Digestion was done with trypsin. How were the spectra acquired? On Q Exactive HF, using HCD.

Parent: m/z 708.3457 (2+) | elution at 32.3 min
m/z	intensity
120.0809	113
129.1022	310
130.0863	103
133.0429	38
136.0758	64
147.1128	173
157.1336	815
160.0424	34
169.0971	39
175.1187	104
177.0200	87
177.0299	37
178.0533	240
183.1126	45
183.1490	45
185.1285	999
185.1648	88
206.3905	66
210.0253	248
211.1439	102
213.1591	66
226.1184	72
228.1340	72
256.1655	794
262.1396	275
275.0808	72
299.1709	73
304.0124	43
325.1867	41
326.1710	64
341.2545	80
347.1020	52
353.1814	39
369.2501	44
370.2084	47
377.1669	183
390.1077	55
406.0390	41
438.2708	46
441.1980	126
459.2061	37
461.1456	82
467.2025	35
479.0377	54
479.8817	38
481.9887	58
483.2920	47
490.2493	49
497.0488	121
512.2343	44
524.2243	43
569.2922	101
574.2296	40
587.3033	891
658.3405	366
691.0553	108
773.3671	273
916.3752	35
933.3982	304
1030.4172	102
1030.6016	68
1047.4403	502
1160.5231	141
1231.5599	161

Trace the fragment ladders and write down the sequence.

For the precursor at m/z 708.3457 in charge state 2+, the neutral mass is 1414.677 Da.

y series, read from the C-terminus, beginning at water plus a proton (19.018):
y1 147.1128: +128.0950 = K
y2 262.1396: +115.0268 = D
y3 377.1669: +115.0273 = D
y4 490.2493: +113.0824 = L/I
y5 587.3033: +97.0540 = P
y6 658.3405: +71.0372 = A
y7 773.3671: +115.0266 = D
y8 933.3982: +160.0311 = C(+57.02)
y9 1047.4403: +114.0421 = N
y10 1160.5231: +113.0828 = L/I
y11 1231.5599: +71.0368 = A
Last y -> MH+ (whole peptide): 184.12 = a gap that fits A + L/I (order open)

b ladder (N-terminus first), start = proton (1.007):
b2 185.1285: +184.1212 = a gap that fits A + L/I (order open)
b3 256.1655: +71.0370 = A
b4 369.2501: +113.0846 = L/I
b5 483.2920: +114.0419 = N

Result: {184.1212}ALNC[Carbamidomethyl]DAPLDDK, incomplete where a mass is shown. I and L are not distinguished.

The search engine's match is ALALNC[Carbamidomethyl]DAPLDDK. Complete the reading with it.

184.1212: AL, 184.121 by calculation
Whole peptide: calculated 1414.676 Da, measured 1414.677.

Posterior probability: 99%
Identified fragments: b2 = 185.1285 | y5 = 587.3033 | a2 = 157.1336 | b3 = 256.1655 | y9 = 1047.4403 | y6 = 658.3405 | y1-H2O = 129.1022 | y8 = 933.3982 | y2 = 262.1396 | y7 = 773.3671 | y3 = 377.1669 | y1 = 147.1128 | y11 = 1231.5599 | y10 = 1160.5231 | internal PLDD = 441.1980 | y1-NH3 = 130.0863 | internal PL = 211.1439 | y9-NH3 = 1030.4172 | y5-H2O = 569.2922 | internal NC[Carbamidomethyl]DA = 461.1456 | a4 = 341.2545 | internal ALN = 299.1709 | internal NC[Carbamidomethyl] = 275.0808 | internal LN = 228.1340 | internal PLD = 326.1710 | internal NC[Carbamidomethyl]D = 390.1077 | internal C[Carbamidomethyl]DA = 347.1020 | y4 = 490.2493 | b5 = 483.2920 | internal PL-CO = 183.1490 | b4 = 369.2501 | y9++ = 524.2243 | internal AP = 169.0971 | immonium C(cam) = 133.0429 | y8++ = 467.2025 | y8-NH3 = 916.3752